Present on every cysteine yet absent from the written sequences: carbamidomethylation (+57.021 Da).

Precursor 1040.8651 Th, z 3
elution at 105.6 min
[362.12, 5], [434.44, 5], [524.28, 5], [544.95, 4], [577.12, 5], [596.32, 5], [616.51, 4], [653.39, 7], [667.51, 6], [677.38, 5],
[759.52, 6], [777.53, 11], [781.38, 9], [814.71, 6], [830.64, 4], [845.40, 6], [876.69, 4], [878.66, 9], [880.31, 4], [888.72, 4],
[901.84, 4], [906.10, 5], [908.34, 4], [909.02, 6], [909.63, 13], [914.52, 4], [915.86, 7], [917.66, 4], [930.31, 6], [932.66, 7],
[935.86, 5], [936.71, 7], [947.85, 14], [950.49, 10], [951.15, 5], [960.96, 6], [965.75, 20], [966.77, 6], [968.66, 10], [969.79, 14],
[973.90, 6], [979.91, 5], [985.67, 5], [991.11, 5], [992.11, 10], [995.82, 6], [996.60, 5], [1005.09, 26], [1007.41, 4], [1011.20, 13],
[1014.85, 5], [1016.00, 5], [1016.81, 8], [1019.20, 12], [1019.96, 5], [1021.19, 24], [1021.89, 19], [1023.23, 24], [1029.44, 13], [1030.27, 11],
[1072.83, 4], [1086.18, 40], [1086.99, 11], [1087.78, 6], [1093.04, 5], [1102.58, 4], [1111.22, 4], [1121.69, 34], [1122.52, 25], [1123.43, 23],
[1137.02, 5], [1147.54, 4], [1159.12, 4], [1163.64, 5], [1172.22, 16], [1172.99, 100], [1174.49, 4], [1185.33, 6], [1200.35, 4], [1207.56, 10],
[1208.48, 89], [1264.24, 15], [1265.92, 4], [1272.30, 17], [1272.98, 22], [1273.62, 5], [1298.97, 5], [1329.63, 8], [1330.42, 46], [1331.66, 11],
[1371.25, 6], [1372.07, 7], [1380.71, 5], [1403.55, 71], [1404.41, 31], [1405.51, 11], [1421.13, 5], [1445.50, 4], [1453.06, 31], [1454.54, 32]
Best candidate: SQVM(ox)DEATALQLQEGLTSIEEVTKNLQK via the M+1 peak (85%); or other (15%)
Modified residues: oxidation on M4 | Calculated mass: 3118.5704 Da | Matched intensity: 24% | Cleavages seen: 13 of 27 | Protein: Plectin (Plec, Q9QXS1) | Position in protein: 4044-4071 | Residues the ladder does not order: S1-Q2, Q13-I19, V22-K28
Identified fragments:
830.64 → y7
909.02 → y16^2
965.75 → y17^2 +L
1029.44 → y18^2 +Q
1086.18 → y19^2 +L
1121.69 → y20^2 +A
1172.22 → y21^2 +T
1207.56 → y22^2 +A
1272.30 → y23^2 +E
1329.63 → y24^2 +D
1403.55 → y25^2 +M(ox)
1453.06 → y26^2 +V
577.12 → b5
777.53 → b7 +EA
1016.81 → b19^2

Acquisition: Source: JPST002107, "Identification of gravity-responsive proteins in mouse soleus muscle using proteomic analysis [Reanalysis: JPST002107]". The material is from Mus musculus. Proteomic study of mouse soleus muscle under altered gravity (spaceflight, hypergravity and hindlimb unloading) to find gravity-responsive proteins linked to muscle and bone loss. Muscles from male C57BL/6J mice were analysed against matched controls, and soluble and insoluble protein fractions appear to have been measured separately. Proteolytic enzyme: trypsin. For these measurements the instrument was LTQ Orbitrap Elite and fragmentation was done by CID. The fragment scans are low resolution (about ±0.5 m/z).